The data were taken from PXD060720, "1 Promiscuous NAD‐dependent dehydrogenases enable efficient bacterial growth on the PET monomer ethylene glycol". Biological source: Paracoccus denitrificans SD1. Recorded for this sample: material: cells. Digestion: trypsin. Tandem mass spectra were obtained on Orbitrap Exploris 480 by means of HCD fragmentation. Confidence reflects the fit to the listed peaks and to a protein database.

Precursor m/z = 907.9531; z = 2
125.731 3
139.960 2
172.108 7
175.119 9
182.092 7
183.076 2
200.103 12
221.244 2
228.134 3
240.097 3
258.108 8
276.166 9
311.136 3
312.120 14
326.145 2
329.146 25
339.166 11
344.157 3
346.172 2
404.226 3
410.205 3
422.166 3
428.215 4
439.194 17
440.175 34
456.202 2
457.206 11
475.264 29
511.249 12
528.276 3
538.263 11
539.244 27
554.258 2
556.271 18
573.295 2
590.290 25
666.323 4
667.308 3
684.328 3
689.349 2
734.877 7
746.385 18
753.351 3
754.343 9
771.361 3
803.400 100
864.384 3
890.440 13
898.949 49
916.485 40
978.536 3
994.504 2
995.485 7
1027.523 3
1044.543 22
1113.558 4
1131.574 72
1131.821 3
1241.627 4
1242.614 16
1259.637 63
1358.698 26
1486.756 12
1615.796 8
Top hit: QAEQVQSQIGGVDAQTR
Assignment confidence: very high
PTMs: none
Molecular formula: C73H123N25O29
Precursor mass error: -0.1 ppm
Share of listed intensity explained: 92%
Cleavages seen: 15 of 16
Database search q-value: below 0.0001
Observed mass: 1813.892 Da
Order not fixed by the main ion series: Q1-A2
Peak identities: 175.119 (y1); 276.166 (y2); 404.226 (y3); 475.264 (y4); 590.290 (y5); 689.349 (y6); 746.385 (y7); 803.400 (y8); 916.485 (y9); 1044.543 (y10); 1131.574 (y11); 1259.637 (y12); 1358.698 (y13); 1486.756 (y14); 1615.796 (y15); 200.103 (b2); 329.146 (b3); 457.206 (b4); 556.271 (b5); 684.328 (b6); 771.361 (b7); 1027.523 (y10-NH3); 1113.558 (y11-H2O); 1241.627 (y12-H2O); 1242.614 (y12-NH3); 734.877 (y14-H2O²⁺); 182.092 (b2-H2O); 183.076 (b2-NH3); 311.136 (b3-H2O); 312.120 (b3-NH3); 439.194 (b4-H2O); 440.175 (b4-NH3); 538.263 (b5-H2O); 539.244 (b5-NH3); 666.323 (b6-H2O); 667.308 (b6-NH3); 753.351 (b7-H2O); 754.343 (b7-NH3); 994.504 (b9-H2O); 995.485 (b9-NH3); 172.108 (a2); 528.276 (a5); 898.949 (parent-H2O²⁺); 228.134 (internal-QV); 240.097 (internal-EQ-H2O); 258.108 (internal-EQ); 326.145 (internal-QSQ-H2O); 344.157 (internal-QSQ); 428.215 (internal-AEQV)